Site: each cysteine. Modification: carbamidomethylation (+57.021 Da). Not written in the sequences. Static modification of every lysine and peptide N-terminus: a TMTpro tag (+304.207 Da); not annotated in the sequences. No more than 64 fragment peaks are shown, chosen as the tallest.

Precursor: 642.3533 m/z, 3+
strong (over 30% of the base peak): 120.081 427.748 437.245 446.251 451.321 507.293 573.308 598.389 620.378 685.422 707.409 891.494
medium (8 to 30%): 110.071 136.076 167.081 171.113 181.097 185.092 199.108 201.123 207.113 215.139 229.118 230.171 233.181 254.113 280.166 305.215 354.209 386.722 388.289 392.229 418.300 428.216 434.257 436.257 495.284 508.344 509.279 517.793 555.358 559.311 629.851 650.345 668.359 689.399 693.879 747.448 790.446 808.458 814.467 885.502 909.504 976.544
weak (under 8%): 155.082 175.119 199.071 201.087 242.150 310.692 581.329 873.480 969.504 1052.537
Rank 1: MALSTTMAESFK 0.99
Elemental formula: C72[13C]14H143N15[15N]4O25S2
Calculated mass: 1924.0295 Da
Intensity explained: 46%
Backbone bonds with an ion: 11 of 11
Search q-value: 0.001
Precursor neutral mass: 1924.038 Da
Cleavage: one end was not made by the enzyme
Order taken from the database: none
Fragment ions:
451.321	y1 +K
598.389	y2 +F
685.422	y3 +S
814.467	y4 +E
885.502	y5 +A
436.257	b1 +M
507.293	b2 +A
620.378	b3 +L
707.409	b4 +S
808.458	b5 +T
909.504	b6 +T
689.399	b4-H2O
790.446	b5-H2O
891.494	b6-H2O
201.087	int. AE
201.123	int. LS
120.081	F immonium
305.215	cleaved tag

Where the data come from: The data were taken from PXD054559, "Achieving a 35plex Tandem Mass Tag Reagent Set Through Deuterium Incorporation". The sample derives from Homo sapiens. Recorded for this sample: material: cells. The protein sample was treated with trypsin for digestion. Ions fragmented via HCD.